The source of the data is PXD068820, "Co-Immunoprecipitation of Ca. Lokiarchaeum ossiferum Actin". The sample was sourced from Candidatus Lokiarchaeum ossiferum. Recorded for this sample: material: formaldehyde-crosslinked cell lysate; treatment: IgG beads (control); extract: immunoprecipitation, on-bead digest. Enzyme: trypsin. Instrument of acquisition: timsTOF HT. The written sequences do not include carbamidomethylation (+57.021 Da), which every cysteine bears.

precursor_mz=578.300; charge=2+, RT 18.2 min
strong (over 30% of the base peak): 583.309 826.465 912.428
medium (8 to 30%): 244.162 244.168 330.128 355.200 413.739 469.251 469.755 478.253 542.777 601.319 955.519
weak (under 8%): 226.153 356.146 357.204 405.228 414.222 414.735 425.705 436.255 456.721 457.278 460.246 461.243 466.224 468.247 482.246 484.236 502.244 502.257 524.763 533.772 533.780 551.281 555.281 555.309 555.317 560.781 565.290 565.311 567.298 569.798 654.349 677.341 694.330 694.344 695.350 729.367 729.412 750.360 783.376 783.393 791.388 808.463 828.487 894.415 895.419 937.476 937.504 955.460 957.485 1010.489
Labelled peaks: none
Possible identities: no reliable match
Neutral mass: 1154.585 Da